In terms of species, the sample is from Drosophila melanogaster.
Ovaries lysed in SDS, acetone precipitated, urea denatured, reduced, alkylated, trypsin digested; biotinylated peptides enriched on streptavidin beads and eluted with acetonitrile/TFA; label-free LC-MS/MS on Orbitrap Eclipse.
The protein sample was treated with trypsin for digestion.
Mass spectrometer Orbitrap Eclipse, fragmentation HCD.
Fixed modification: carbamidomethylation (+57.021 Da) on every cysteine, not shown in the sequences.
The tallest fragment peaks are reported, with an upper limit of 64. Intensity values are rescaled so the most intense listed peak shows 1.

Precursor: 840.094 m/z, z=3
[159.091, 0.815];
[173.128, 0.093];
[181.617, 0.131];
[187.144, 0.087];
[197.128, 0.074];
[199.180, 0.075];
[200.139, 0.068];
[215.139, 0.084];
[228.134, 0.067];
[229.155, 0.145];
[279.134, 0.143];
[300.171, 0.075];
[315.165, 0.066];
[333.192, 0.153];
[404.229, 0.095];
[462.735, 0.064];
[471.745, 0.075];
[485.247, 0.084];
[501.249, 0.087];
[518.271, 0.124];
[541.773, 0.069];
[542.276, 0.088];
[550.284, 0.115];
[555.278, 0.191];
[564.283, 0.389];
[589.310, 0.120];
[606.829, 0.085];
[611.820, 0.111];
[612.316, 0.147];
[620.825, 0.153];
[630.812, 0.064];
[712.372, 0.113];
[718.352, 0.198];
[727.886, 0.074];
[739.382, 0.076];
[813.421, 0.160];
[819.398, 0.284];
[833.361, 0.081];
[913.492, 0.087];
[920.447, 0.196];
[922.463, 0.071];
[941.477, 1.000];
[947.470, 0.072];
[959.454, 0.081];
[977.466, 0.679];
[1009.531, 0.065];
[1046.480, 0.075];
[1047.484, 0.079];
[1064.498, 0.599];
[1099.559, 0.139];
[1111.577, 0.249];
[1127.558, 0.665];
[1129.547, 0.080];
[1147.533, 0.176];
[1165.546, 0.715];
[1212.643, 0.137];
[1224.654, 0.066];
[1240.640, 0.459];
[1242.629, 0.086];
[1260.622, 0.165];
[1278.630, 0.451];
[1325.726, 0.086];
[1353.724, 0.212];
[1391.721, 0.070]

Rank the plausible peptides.
GAEARINTQWLLTSGTTEANAWK [confident, 99%]

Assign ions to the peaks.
{"159.091": "Imm-W", "187.144": "internal-LT-CO", "197.128": "internal-LT-H2O", "200.139": "internal-IN-CO", "215.139": "internal-LT", "228.134": "internal-IN", "300.171": "internal-WL", "333.192": "y2", "404.229": "y3", "462.735": "b9-NH3++", "485.247": "b5", "501.249": "y4-NH3", "518.271": "y4", "555.278": "b10-H2O++", "564.283": "b10++", "589.310": "y5", "611.820": "b11-H2O++", "612.316": "b11-NH3++", "620.825": "b11++", "630.812": "y12-H2O++", "712.372": "b7", "718.352": "y6", "727.886": "b13++", "813.421": "b8", "819.398": "y7", "920.447": "y8", "941.477": "b9", "959.454": "y9-H2O", "977.466": "y9", "1046.480": "y10-H2O", "1047.484": "y10-H2O iso1", "1064.498": "y10", "1099.559": "a10", "1127.558": "b10", "1147.533": "y11-H2O", "1165.546": "y11", "1212.643": "a11", "1240.640": "b11", "1260.622": "y12-H2O", "1278.630": "y12", "1325.726": "a12", "1353.724": "b12", "1391.721": "y13"}

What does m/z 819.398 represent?
Identity of m/z 819.398: y7 - the last 7 residues (TEANAWK), charge 1+.

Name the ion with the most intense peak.
m/z: 941.477 | Ion: b9 | Description: the first 9 residues (GAEARINTQ), charge 1+

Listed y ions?
y2, y3, y4, y5, y6, y7, y8, y9, y10, y11, y12 and y13.